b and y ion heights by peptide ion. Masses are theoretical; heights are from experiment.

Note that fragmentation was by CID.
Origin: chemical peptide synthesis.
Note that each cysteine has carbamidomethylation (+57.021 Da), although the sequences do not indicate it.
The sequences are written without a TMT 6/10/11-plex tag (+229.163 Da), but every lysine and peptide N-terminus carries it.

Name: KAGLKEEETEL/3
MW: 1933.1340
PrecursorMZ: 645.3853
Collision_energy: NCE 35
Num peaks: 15
294.218 200 b1++
329.736 133 b2++
358.247 133 b3++
414.789 133 b4++
553.793 67 y7++
587.428 666 b1+
593.418 400 b5++
658.465 266 b2+
722.461 466 b7++
786.982 999 b8++
828.571 67 b4+
837.506 466 b9++
902.027 533 b10++
1106.578 67 y7+
1347.720 67 y10+

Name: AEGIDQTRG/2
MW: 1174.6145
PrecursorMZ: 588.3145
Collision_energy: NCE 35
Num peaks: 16
232.140 10 y2+
301.207 80 b1+
333.188 20 y3+
345.182 10 y6++
430.250 190 b2+
461.247 849 y4+
487.271 100 b3+
550.799 240 b8++
576.274 30 y5+
600.355 130 b4+
689.358 10 y6+
715.382 999 b5+
746.379 180 y7+
843.441 110 b6+
875.422 70 y8+
944.489 40 b7+

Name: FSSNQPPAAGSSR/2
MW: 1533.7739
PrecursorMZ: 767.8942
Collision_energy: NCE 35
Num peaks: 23
262.151 10 y2+
349.183 100 y3+
371.696 10 y8++
377.239 190 b1+
406.204 70 y4+
464.271 120 b2+
477.242 80 y5+
548.279 30 y6+
551.303 90 b3+
645.331 140 y7+
665.346 320 b4+
742.384 999 y8+
793.404 939 b5+
870.443 110 y9+
890.457 60 b6+
984.486 120 y10+
1058.547 130 b8+
1071.518 170 y11+
1129.584 120 b9+
1158.550 380 y12+
1186.605 30 b10+
1273.637 30 b11+
1360.669 70 b12+

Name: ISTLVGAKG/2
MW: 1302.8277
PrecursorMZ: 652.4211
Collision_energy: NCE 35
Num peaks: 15
343.254 300 b1+
430.286 190 b2+
433.297 190 y2+
504.334 160 y3+
531.334 360 b3+
561.356 989 y4+
614.905 629 b8++
644.418 310 b4+
660.424 450 y5+
743.486 619 b5+
773.508 310 y6+
800.508 190 b6+
871.545 170 b7+
874.556 260 y7+
961.588 999 y8+

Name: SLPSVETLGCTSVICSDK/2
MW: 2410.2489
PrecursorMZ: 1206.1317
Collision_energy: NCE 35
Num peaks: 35
376.276 410 y1+
430.286 400 b2+
491.303 60 y2+
527.339 30 b3+
578.335 120 y3+
614.371 210 b4+
713.440 270 b5+
738.365 529 y4+
842.482 529 b6+
851.449 739 y5+
899.450 90 y14++
942.966 30 y15++
943.530 420 b7+
950.518 200 y6+
991.492 110 y16++
1037.550 330 y7+
1048.034 40 y17++
1056.614 480 b8+
1113.635 300 b9+
1138.598 370 y8+
1273.666 150 b10+
1298.628 260 y9+
1355.650 999 y10+
1374.714 110 b11+
1461.746 120 b12+
1468.734 290 y11+
1560.814 190 b13+
1569.781 470 y12+
1673.898 260 b14+
1698.824 310 y13+
1797.892 60 y14+
1833.929 40 b15+
1884.924 50 y15+
1920.961 30 b16+
1981.977 599 y16+

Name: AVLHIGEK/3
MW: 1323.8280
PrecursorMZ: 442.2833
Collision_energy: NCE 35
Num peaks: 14
325.713 999 b4++
338.216 120 y4++
376.276 90 y1+
382.255 210 b5++
400.276 30 b2+
406.745 40 y5++
410.766 100 b6++
475.287 80 b7++
505.318 120 y2+
512.821 30 y7++
513.360 410 b3+
562.340 809 y3+
650.419 270 b4+
675.424 230 y4+

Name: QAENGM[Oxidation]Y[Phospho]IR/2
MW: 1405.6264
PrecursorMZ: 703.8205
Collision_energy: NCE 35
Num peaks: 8
358.229 20 b1+
429.266 10 b2+
558.308 30 b3+
672.351 999 b4+
678.268 10 y4+
849.332 20 y6+
1049.412 10 y8+
1232.522 10 b8+

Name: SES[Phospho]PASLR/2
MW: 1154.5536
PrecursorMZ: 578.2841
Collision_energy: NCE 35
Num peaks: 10
175.119 20 y1+
288.203 50 y2+
317.202 20 b1+
375.235 80 y3+
446.272 80 y4+
543.325 999 y5+
613.243 40 b3+
710.296 30 b4+
781.333 80 b5+
981.449 10 b7+

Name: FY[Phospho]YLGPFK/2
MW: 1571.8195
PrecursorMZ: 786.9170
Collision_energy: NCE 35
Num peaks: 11
376.276 410 y1+
377.239 250 b1+
523.344 60 y2+
620.397 889 y3+
677.418 999 y4+
790.502 30 y5+
896.416 599 b4+
953.566 629 y6+
1050.490 20 b6+
1196.595 130 y7+
1197.558 310 b7+